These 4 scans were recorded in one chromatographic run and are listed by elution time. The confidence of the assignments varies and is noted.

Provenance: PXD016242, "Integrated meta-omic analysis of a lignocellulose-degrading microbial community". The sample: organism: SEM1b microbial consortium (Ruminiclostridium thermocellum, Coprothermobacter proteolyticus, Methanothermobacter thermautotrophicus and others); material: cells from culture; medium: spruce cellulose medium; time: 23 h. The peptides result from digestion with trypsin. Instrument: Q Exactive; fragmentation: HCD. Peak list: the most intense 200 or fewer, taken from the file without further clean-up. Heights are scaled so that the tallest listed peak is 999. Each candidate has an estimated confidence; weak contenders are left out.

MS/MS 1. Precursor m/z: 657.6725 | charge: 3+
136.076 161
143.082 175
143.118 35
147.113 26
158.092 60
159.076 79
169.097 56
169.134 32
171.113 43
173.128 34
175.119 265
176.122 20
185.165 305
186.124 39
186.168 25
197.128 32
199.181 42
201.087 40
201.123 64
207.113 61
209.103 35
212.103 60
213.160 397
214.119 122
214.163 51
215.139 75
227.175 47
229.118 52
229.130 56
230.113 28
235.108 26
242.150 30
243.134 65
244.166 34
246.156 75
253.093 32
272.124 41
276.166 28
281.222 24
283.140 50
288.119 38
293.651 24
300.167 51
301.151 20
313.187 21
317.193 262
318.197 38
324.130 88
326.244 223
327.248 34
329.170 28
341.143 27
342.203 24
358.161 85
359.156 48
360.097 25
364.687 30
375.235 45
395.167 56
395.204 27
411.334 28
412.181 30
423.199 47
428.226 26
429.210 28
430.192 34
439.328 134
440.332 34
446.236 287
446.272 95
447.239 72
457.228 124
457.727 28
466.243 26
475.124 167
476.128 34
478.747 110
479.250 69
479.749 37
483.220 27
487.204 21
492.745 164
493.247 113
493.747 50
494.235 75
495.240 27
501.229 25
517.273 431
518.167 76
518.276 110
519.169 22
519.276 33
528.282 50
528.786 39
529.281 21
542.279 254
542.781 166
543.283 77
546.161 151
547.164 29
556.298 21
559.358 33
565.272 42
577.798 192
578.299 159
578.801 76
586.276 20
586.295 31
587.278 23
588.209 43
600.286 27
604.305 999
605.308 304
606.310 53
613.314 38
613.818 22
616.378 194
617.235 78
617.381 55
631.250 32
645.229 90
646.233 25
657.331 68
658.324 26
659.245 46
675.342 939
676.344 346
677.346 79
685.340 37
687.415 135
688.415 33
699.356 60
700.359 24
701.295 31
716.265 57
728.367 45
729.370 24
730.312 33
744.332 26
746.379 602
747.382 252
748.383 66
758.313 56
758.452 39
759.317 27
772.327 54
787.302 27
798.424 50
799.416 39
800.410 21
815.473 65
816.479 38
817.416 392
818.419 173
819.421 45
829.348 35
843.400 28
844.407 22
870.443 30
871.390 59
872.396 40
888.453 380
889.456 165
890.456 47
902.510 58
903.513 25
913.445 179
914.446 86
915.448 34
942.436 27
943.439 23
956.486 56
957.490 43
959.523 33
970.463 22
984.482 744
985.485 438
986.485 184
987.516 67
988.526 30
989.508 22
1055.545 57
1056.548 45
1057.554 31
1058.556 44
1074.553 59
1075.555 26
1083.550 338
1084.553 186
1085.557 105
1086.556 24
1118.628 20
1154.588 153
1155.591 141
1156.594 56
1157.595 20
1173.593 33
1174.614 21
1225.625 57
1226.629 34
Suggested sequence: VLILC[+47.9847]AHDAVAAAASAEAAR [fairly confident, 85%]
Peak assignments: 143.082 [AA internal], 143.118 [AV-CO internal], 158.092 [y1-NH3+], 159.076 [AS internal], 171.113 [AV internal], 175.119 [y1+], 176.122 [y1+ isotope], 185.165 [a2+], 186.168 [a2+ isotope], 199.181 [LI-CO internal], 201.087 [AE internal], 209.103 [AH internal], 212.103 [AAS-H2O internal], 213.160 [b2+], 214.119 [AAA internal], 214.163 [b2+ isotope], 227.175 [LI internal], 229.130 [y2-NH3+], 230.113 [AAS internal], 242.150 [AVA internal], 246.156 [y2+], 253.093 [HD internal], 272.124 [AEA internal], 288.119 [SAE internal], 293.651 [y6-H2O++], 300.167 [y3-NH3+], 301.151 [AAAS internal], 313.187 [AVAA internal], 317.193 [y3+], 318.197 [y3+ isotope], 324.130 [AHD internal], 326.244 [b3+], 327.248 [b3+ isotope], 329.170 [y7-H2O++], 359.156 [ASAE internal], 360.097 [C[+47.9847]AH internal], 364.687 [y8-H2O++], 395.167 [AHDA internal], 411.334 [a4+], 423.199 [HDAV internal], 428.226 [y4-H2O+], 429.210 [y4-NH3+], 439.328 [b4+], 440.332 [b4+ isotope], 446.236 [y4+], 447.239 [y4+ isotope], 457.228 [b8++], 457.727 [b8++ isotope], 475.124 [C[+47.9847]AHD internal], 476.128 [C[+47.9847]AHD internal isotope], 492.745 [b9++], 493.247 [b9++ isotope], 493.747 [b9++ 2nd isotope], 517.273 [y5+], 518.276 [y5+ isotope], 519.276 [y5+ 2nd isotope], 542.279 [b10++], 542.781 [b10++ isotope], 543.283 [b10++ 2nd isotope], 577.798 [b11++], 578.299 [b11++ isotope], 578.801 [b11++ 2nd isotope], 586.295 [y6-H2O+], 587.278 [y6-NH3+], 604.305 [y6+], 605.308 [y6+ isotope], 606.310 [y6+ 2nd isotope], 613.314 [b12++], 613.818 [b12++ isotope], 675.342 [y7+], 676.344 [y7+ isotope], 677.346 [y7+ 2nd isotope], 728.367 [y8-H2O+], 729.370 [y8-H2O+ isotope], 746.379 [y8+], 747.382 [y8+ isotope], 748.383 [y8+ 2nd isotope], 798.424 [b7+], 817.416 [y9+], 818.419 [y9+ isotope], 819.421 [y9+ 2nd isotope], 870.443 [y10-H2O+], 888.453 [y10+], 889.456 [y10+ isotope], 890.456 [y10+ 2nd isotope], 913.445 [b8+], 914.446 [b8+ isotope], 915.448 [b8+ 2nd isotope], 956.486 [a9+], 957.490 [a9+ isotope], 984.482 [b9+], 985.485 [b9+ isotope], 986.485 [b9+ 2nd isotope], 987.516 [y11+], 988.526 [y11+ isotope], 1058.556 [y12+], 1083.550 [b10+], 1084.553 [b10+ isotope], 1085.557 [b10+ 2nd isotope], 1086.556 [b10+ 3rd isotope], 1154.588 [b11+], 1155.591 [b11+ isotope], 1156.594 [b11+ 2nd isotope], 1157.595 [b11+ 3rd isotope], 1173.593 [y13+], 1225.625 [b12+], 1226.629 [b12+ isotope]

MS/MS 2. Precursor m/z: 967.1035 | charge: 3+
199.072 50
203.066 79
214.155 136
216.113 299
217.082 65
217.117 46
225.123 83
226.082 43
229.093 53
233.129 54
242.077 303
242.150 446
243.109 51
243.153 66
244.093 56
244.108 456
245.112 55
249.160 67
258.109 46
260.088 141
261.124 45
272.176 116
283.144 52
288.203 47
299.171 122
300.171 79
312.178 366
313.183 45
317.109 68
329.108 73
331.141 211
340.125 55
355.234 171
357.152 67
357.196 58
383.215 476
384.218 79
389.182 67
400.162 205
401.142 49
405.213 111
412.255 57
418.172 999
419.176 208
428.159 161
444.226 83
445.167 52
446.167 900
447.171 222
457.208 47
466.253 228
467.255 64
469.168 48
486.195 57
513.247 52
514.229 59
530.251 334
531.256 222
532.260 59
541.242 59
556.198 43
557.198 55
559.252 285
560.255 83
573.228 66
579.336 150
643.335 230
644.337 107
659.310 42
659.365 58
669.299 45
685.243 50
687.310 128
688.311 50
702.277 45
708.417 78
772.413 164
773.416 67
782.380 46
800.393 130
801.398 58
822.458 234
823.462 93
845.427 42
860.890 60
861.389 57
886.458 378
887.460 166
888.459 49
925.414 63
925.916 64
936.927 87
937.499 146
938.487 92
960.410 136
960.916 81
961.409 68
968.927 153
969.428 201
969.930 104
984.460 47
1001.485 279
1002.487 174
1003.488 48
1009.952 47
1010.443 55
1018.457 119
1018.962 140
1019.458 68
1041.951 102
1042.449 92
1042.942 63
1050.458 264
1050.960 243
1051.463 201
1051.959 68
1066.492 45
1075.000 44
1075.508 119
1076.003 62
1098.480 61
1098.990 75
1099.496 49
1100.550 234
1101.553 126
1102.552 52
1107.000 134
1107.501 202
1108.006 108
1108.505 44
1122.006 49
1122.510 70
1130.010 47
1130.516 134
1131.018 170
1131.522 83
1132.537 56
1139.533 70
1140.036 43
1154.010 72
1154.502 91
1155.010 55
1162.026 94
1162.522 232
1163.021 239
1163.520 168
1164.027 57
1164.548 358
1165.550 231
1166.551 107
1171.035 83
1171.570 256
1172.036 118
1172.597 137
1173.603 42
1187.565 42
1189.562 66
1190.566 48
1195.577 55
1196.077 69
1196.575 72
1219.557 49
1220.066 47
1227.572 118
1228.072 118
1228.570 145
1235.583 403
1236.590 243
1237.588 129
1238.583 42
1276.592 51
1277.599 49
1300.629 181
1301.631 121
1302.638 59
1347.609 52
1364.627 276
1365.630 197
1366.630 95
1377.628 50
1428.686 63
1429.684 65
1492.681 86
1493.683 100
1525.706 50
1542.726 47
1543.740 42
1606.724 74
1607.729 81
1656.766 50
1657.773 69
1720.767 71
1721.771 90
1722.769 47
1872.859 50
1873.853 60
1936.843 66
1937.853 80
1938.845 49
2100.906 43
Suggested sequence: unassigned

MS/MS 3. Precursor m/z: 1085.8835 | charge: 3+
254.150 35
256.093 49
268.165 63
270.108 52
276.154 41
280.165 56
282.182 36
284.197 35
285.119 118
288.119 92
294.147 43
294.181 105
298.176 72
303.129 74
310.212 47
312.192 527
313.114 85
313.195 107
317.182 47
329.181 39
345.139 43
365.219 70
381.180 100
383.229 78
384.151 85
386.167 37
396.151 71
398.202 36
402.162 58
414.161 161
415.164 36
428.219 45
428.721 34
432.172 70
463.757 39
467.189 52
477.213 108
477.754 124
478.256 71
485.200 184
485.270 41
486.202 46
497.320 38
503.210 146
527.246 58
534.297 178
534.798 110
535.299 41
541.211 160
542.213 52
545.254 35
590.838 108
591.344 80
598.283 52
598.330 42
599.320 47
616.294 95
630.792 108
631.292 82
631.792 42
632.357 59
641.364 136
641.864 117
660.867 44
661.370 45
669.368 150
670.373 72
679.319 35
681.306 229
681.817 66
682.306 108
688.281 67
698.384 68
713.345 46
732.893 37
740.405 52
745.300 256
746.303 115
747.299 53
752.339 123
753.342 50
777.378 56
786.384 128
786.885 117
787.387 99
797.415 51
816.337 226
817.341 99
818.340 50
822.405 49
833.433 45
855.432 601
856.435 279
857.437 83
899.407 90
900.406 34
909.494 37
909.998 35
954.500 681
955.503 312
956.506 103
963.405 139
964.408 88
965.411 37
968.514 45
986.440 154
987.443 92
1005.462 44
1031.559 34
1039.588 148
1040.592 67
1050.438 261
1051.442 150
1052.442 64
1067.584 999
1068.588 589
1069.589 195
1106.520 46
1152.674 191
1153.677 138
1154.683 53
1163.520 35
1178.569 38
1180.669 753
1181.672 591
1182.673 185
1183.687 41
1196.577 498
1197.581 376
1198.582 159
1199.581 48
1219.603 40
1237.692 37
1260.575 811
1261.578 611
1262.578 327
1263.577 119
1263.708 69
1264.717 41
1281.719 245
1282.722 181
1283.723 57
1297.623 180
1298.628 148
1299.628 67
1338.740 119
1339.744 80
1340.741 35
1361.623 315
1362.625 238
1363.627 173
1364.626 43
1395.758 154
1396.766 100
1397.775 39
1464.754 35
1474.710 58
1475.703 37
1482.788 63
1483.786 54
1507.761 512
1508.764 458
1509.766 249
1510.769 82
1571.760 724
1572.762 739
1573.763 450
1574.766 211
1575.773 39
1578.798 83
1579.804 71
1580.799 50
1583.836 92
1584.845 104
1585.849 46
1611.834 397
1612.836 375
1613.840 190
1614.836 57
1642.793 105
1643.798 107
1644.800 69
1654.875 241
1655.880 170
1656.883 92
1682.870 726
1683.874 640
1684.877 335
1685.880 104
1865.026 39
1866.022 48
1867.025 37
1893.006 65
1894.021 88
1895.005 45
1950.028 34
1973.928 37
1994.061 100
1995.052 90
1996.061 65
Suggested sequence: VIQRGDADVIITGGSEAPITPLSFAGFC[+57.0215]SM[+15.9949]K picked at isotope +2 [confident, 99%]
Peak assignments: 270.108 [SEA-H2O internal], 280.165 [PLS-H2O internal], 282.182 [API internal], 288.119 [SEA internal], 294.147 [y2+], 294.181 [PIT-H2O internal], 298.176 [PLS internal], 303.129 [TGGS internal], 312.192 [PIT internal], 313.195 [PIT internal isotope], 317.182 [y3-CH4SO+], 329.181 [ITGG internal], 345.139 [GSEA internal], 381.180 [y3+], 383.229 [APIT internal], 428.219 [b8++], 428.721 [b8++ isotope], 477.213 [y4-CH4SO+], 477.754 [b9++], 478.256 [b9++ isotope], 497.320 [b4+], 534.297 [b10++], 534.798 [b10++ isotope], 535.299 [b10++ 2nd isotope], 541.211 [y4+], 542.213 [y4+ isotope], 590.838 [b11++], 591.344 [b11++ isotope], 630.792 [y11++], 631.292 [y11++ isotope], 631.792 [y11++ 2nd isotope], 632.357 [b12-H2O++], 641.364 [b12++], 641.864 [b12++ isotope], 660.867 [b13-H2O++], 661.370 [b13-H2O++ isotope], 669.368 [b6+], 670.373 [b6+ isotope], 681.306 [y6-CH4SO+], 682.306 [y6-CH4SO+ isotope], 688.281 [y5+], 698.384 [b14++], 732.893 [b15-H2O++], 740.405 [b7+], 745.300 [y6+], 746.303 [y6+ isotope], 752.339 [y7-CH4SO+], 753.342 [y7-CH4SO+ isotope], 777.378 [y14-H2O++], 786.384 [y14++], 786.885 [y14++ isotope], 787.387 [y14++ 2nd isotope], 797.415 [b16-H2O++], 816.337 [y7+], 817.341 [y7+ isotope], 818.340 [y7+ 2nd isotope], 833.433 [b17-NH3++], 855.432 [b8+], 856.435 [b8+ isotope], 857.437 [b8+ 2nd isotope], 899.407 [y8-CH4SO+], 900.406 [y8-CH4SO+ isotope], 954.500 [b9+], 955.503 [b9+ isotope], 956.506 [b9+ 2nd isotope], 963.405 [y8+], 964.408 [y8+ isotope], 965.411 [y8+ 2nd isotope], 986.440 [y9-CH4SO+], 987.443 [y9-CH4SO+ isotope], 1039.588 [a10+], 1040.592 [a10+ isotope], 1050.438 [y9+], 1051.442 [y9+ isotope], 1052.442 [y9+ 2nd isotope], 1067.584 [b10+], 1068.588 [b10+ isotope], 1069.589 [b10+ 2nd isotope], 1152.674 [a11+], 1153.677 [a11+ isotope], 1154.683 [a11+ 2nd isotope], 1163.520 [y10+], 1180.669 [b11+], 1181.672 [b11+ isotope], 1182.673 [b11+ 2nd isotope], 1183.687 [b11+ 3rd isotope], 1196.577 [y11-CH4SO+], 1197.581 [y11-CH4SO+ isotope], 1198.582 [y11-CH4SO+ 2nd isotope], 1199.581 [y11-CH4SO+ 3rd isotope], 1260.575 [y11+], 1261.578 [y11+ isotope], 1262.578 [y11+ 2nd isotope], 1263.577 [y11+ 3rd isotope], 1263.708 [b12-H2O+], 1264.717 [b12-H2O+ isotope], 1281.719 [b12+], 1282.722 [b12+ isotope], 1283.723 [b12+ 2nd isotope], 1297.623 [y12-CH4SO+], 1298.628 [y12-CH4SO+ isotope], 1299.628 [y12-CH4SO+ 2nd isotope], 1338.740 [b13+], 1339.744 [b13+ isotope], 1340.741 [b13+ 2nd isotope], 1361.623 [y12+], 1362.625 [y12+ isotope], 1363.627 [y12+ 2nd isotope], 1364.626 [y12+ 3rd isotope], 1395.758 [b14+], 1396.766 [b14+ isotope], 1397.775 [b14+ 2nd isotope], 1474.710 [y13+], 1475.703 [y13+ isotope], 1482.788 [b15+], 1483.786 [b15+ isotope], 1507.761 [y14-CH4SO+], 1508.764 [y14-CH4SO+ isotope], 1509.766 [y14-CH4SO+ 2nd isotope], 1510.769 [y14-CH4SO+ 3rd isotope], 1571.760 [y14+], 1572.762 [y14+ isotope], 1573.763 [y14+ 2nd isotope], 1574.766 [y14+ 3rd isotope], 1578.798 [y15-CH4SO+], 1579.804 [y15-CH4SO+ isotope], 1580.799 [y15-CH4SO+ 2nd isotope], 1583.836 [a16+], 1584.845 [a16+ isotope], 1585.849 [a16+ 2nd isotope], 1611.834 [b16+], 1612.836 [b16+ isotope], 1613.840 [b16+ 2nd isotope], 1614.836 [b16+ 3rd isotope], 1642.793 [y15+], 1643.798 [y15+ isotope], 1644.800 [y15+ 2nd isotope], 1654.875 [a17+], 1655.880 [a17+ isotope], 1656.883 [a17+ 2nd isotope], 1682.870 [b17+], 1683.874 [b17+ isotope], 1684.877 [b17+ 2nd isotope], 1685.880 [b17+ 3rd isotope], 1893.006 [b19+], 1894.021 [b19+ isotope], 1994.061 [b20+], 1995.052 [b20+ isotope], 1996.061 [b20+ 2nd isotope]

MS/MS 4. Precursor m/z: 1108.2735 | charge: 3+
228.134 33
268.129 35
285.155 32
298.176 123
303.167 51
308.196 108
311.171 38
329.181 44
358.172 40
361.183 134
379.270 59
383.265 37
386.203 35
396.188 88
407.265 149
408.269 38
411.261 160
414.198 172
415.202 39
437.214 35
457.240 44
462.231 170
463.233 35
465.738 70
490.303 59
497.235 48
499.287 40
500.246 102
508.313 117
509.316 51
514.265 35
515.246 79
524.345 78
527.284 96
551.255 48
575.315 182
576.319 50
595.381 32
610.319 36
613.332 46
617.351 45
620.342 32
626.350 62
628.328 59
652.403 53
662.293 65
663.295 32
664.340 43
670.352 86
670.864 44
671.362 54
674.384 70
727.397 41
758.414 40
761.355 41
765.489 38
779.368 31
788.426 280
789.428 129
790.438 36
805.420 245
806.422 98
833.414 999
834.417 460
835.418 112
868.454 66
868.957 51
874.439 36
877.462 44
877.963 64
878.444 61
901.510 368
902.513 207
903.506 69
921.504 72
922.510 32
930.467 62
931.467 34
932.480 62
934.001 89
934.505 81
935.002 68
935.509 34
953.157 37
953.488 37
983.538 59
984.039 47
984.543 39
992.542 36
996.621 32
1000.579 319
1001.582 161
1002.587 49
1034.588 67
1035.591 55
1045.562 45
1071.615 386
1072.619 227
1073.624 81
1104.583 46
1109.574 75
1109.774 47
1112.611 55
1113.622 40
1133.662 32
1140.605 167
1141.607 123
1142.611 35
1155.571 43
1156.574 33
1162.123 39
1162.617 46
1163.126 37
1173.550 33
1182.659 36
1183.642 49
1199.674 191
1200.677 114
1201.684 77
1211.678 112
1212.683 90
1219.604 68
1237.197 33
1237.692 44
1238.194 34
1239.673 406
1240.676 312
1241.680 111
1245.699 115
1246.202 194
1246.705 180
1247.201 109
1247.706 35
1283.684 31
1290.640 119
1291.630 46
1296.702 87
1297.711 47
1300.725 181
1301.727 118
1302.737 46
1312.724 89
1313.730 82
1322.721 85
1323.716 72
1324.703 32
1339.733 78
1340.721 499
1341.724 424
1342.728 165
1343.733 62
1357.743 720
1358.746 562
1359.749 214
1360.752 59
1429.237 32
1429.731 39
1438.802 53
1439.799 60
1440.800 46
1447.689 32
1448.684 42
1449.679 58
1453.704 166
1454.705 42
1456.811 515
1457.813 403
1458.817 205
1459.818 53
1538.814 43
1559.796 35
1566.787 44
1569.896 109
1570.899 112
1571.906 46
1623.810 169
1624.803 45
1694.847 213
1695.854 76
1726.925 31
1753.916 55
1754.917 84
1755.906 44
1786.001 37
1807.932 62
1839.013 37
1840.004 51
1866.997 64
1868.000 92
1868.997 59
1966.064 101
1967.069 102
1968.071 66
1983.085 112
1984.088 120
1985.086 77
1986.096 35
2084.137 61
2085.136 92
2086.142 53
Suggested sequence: no peptide assigned